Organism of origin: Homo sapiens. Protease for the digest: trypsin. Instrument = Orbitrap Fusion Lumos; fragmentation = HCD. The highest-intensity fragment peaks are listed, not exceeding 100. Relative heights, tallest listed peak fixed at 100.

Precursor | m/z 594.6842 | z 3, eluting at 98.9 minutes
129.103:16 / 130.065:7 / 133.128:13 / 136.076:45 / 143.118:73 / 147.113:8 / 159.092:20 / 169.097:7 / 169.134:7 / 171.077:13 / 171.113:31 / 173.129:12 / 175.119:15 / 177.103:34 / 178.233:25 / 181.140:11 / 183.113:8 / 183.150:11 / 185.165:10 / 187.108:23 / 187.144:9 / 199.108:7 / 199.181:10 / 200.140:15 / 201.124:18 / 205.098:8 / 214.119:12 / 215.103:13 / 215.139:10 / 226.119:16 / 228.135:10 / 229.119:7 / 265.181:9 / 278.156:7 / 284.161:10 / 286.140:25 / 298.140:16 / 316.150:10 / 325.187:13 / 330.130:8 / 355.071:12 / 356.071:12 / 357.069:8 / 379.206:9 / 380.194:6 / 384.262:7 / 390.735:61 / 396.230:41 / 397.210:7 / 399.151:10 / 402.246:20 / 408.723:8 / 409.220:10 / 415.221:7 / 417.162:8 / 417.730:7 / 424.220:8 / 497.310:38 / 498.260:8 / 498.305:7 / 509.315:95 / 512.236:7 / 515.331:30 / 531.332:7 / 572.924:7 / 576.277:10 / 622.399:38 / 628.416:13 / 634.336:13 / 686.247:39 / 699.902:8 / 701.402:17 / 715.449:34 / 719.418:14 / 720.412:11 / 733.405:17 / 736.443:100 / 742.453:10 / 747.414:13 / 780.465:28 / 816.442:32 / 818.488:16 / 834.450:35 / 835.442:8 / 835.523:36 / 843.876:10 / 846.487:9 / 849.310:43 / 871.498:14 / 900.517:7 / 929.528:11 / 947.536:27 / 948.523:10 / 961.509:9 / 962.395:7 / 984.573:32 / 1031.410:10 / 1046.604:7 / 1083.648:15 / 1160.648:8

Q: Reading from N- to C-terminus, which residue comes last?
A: The residue is arginine (R).

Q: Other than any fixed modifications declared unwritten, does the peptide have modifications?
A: Yes, it bears a SILAC label on K2 and a heavy SILAC label on R16.

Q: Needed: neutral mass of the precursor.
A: That works out to 1781.031 Da: (m/z − 1.00728) × 3.

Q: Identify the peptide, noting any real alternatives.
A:
1. TK[Label:2H(4)]GVDEVTIVNILTNR[Label:13C(6)]	99%

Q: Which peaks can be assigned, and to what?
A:
ion	m/z
y1	181.140
y2-NH3	278.156
y3-NH3	379.206
y3	396.230
b8-H2O++	408.723
b8-NH3++	409.220
b8++	417.730
y4	509.315
y5	622.399
b6	634.336
y6-NH3	719.418
b7	733.405
y6	736.443
b8-H2O	816.442
y7-NH3	818.488
b8	834.450
b9-H2O	929.528
b9	947.536
b10	1046.604
b11	1160.648

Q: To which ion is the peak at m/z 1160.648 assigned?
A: It is b11 at m/z 1160.648: the first 11 residues (TKGVDEVTIVN), charge 1+.

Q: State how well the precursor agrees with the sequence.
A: Referenced to the computed m/z of 594.6837, the error is +0.9 ppm.